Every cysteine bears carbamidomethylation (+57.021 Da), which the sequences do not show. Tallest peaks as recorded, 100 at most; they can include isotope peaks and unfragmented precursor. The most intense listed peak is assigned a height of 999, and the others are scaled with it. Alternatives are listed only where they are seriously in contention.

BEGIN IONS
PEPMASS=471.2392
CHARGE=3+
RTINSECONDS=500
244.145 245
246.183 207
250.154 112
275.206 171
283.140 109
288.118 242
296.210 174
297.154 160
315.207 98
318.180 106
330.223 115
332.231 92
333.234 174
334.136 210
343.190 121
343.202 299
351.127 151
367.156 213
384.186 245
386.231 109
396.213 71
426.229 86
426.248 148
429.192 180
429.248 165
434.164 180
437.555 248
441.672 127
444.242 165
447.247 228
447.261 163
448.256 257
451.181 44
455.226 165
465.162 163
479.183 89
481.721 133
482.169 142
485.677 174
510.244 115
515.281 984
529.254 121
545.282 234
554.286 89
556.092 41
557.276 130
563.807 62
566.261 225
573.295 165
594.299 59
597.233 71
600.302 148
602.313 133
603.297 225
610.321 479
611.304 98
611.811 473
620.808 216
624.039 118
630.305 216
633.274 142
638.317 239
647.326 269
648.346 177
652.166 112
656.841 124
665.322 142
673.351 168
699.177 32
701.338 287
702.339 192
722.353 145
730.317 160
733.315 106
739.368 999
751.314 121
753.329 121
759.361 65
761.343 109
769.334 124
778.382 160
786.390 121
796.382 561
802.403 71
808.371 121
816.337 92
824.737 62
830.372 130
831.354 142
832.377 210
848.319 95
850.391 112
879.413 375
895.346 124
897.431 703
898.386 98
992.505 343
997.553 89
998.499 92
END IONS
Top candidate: TADKVTGEYN(deam)GKK 95%
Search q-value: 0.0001; Protein: Colicin import membrane protein (Fjoh_0540, A5FMK2); Location: 142-154; Species: Flavobacterium johnsoniae; Precursor neutral mass: 1410.696 Da
Interpreted peaks: 275.206 y2 | 288.118 b3 | 297.154 y5-17^2 | 315.207 y3-17 | 332.231 y3 | 429.248 y4-18 | 437.555 y12^3 | 444.242 int(DKVT) | 447.261 y4 | 451.181 int(TGEY) | 465.162 int(GEYN(deam)) | 515.281 b5 | 554.286 y10-17^2 | 610.321 y5 | 611.304 y11-18^2 | 611.811 y11-17^2 | 647.326 y12-17^2 | 673.351 b7 | 739.368 y6 | 778.382 y7-18 | 796.382 y7 | 802.403 b8 | 879.413 y8-18 | 897.431 y8

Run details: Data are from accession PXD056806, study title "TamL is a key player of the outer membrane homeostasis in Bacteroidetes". The sample is from Flavobacterium johnsoniae. Conditions of this sample: medium: CYE medium. The protein sample was treated with trypsin for digestion. Acquisition instrument: timsTOF Pro.